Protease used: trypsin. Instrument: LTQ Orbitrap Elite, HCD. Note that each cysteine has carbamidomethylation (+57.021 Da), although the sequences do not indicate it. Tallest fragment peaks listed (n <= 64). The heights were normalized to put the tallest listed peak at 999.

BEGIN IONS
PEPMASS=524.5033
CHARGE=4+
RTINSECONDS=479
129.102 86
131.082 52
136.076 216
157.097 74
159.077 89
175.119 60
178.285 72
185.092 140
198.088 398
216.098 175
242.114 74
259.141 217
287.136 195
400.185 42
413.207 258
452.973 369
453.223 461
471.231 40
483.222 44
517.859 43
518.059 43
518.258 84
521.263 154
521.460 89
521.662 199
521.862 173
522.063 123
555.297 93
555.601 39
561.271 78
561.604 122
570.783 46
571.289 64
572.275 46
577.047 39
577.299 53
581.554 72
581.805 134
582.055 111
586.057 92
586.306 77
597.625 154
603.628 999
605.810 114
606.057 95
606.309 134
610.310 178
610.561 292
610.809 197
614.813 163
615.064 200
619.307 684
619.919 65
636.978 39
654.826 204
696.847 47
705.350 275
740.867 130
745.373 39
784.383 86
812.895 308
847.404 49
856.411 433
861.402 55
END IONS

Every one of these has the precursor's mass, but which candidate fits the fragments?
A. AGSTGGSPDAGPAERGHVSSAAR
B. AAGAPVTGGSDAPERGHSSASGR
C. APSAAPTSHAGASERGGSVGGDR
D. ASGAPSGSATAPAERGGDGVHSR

It's D: ASGAPSGSATAPAERGGDGVHSR.

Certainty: confident
Peak assignments:
603.628: y19+++
619.307: y12++
856.411: y18++
198.088: b3-H2O+
812.895: y17++
705.350: y14++
413.207: y12+++
259.141: a4+
654.826: y13++
287.136: b4+
216.098: b3+
185.092: internal PS
740.867: y15++
555.297: y5+
159.077: b2+
129.102: internal GV-CO
242.114: internal PSG
157.097: internal GV
571.289: y11++ M+1
175.119: y1+
131.082: a2+
847.404: y18-H2O++
570.783: y11++
400.185: internal PSGSA